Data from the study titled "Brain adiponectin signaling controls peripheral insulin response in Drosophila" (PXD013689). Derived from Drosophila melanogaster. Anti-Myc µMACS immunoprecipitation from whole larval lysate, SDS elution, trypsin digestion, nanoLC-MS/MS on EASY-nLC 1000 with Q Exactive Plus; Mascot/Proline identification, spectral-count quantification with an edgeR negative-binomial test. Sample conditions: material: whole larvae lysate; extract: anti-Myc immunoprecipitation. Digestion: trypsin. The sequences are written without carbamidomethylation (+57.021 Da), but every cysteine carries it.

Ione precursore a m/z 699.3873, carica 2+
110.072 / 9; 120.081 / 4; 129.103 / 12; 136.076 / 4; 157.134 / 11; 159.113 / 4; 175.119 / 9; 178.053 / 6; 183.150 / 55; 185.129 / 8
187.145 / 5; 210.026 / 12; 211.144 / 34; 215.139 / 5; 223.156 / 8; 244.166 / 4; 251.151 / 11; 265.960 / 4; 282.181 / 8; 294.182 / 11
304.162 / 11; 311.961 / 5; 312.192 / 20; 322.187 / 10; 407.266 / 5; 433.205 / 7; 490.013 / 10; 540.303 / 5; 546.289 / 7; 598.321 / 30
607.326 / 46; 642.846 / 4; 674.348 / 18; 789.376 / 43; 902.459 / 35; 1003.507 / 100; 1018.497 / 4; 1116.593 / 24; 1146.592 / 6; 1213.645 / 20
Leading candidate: LAPLTIDQLEER [0.99]
Calculated monoisotopic mass: 1396.7562 Da; Share of listed intensity explained: 82%; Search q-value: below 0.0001; Source protein: Large ribosomal subunit protein mL40 (mRpL40, Q9VGP7); Measured neutral mass: 1396.760 Da; Residues the ladder does not order: none
Labelled peaks: 175.119 -> y1, 304.162 -> y2, 433.205 -> y3, 546.289 -> y4, 674.348 -> y5, 789.376 -> y6, 902.459 -> y7, 1003.507 -> y8, 1116.593 -> y9, 1213.645 -> y10, 607.326 -> y10++, 642.846 -> y11++, 185.129 -> b2, 282.181 -> b3, 598.321 -> y10-H2O++, 157.134 -> a2, 183.150 -> int PL-CO, 187.145 -> int LT-CO, 211.144 -> int PL, 215.139 -> int LT, 294.182 -> int PLT-H2O, 312.192 -> int PLT, 540.303 -> int PLTID